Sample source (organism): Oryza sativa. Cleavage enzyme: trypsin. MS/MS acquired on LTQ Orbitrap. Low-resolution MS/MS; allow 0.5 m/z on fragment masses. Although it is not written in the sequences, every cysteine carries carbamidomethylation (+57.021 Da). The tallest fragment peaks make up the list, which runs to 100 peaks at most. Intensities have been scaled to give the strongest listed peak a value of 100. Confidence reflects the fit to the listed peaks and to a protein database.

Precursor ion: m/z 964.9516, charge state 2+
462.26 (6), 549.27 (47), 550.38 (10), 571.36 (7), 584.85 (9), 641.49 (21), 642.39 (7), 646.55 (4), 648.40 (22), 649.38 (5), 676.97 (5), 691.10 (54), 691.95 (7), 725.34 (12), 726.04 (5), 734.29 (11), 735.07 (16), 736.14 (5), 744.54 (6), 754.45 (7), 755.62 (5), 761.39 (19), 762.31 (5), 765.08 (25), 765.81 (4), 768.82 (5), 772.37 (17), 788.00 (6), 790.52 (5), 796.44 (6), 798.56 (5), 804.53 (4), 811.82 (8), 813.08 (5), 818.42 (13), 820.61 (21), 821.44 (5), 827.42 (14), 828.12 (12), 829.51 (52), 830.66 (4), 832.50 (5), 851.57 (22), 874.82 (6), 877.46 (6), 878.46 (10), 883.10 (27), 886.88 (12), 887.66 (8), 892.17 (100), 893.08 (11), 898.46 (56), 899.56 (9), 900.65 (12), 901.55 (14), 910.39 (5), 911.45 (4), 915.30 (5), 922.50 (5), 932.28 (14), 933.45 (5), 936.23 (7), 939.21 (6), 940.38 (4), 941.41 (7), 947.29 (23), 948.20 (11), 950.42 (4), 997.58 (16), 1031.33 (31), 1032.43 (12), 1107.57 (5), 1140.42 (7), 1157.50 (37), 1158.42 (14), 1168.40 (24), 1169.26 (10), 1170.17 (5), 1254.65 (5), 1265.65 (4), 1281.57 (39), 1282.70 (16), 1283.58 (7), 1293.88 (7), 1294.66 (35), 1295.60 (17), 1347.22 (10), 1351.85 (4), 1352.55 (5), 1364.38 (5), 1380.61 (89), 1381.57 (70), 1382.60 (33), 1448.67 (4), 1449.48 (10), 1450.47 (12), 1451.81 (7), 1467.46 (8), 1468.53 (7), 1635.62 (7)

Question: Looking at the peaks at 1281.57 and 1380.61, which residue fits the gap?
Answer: Measured gap 99.04 versus residue mass 99.07: a match to valine (V).

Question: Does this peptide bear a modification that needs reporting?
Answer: No, there is none to report.

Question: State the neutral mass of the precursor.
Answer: From (m/z − 1.00728) × 2 we get 1927.889 Da.

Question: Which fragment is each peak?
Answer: 892.17 [b15^2+]; 1380.61 [b12]; 898.46 [y7]; 691.10 [b12^2+ or y11^2+]; 829.51 [y13^2+]; 549.27 [y4]; 1281.57 [b11]; 1157.50 [y9]; 1294.66 [y10]; 1031.33 [b9]; 765.08 [y12^2+]; 1168.40 [b10]; 648.40 [y5]; 820.61 [y13-H2O^2+]; 641.49 [b11^2+]; 761.39 [y6]; 1295.60 [y10 isotope]; 772.37 [b7]; 1282.70 [b11 isotope]; 997.58 [y8]; 932.28 [b8]; 827.42 [b14^2+]; 1158.42 [y9 isotope]; 1032.43 [b9 isotope]; 886.88 [y14^2+]; 734.29 [b13^2+]; 1169.26 [b10 isotope]; 550.38 [y4 isotope]; 584.85 [b10^2+]; 899.56 [y7 isotope]; 1467.46 [b13]; 1468.53 [b13 isotope]; 1635.62 [b14-H2O]; 754.45 [b7-H2O]; 462.26 [y3]; 933.45 [b8 isotope]; 762.31 [y6 isotope]; 649.38 [y5 isotope]

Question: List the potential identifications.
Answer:
1. GVDEFSHCVHLVSWEK (confident)

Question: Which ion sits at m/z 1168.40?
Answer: At m/z 1168.40: b10, corresponding to the first 10 residues (GVDEFSHCVH), charge 1+.

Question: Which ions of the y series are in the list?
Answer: y3, y4, y5, y6, y7, y8, y9, y10, y12, y13 and y14.

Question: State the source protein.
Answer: Large ribosomal subunit protein uL16y (SG12, Q0DKF0), residues 42 to 57.

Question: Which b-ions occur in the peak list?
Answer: b7, b8, b9, b10, b11, b12, b13, b14 and b15.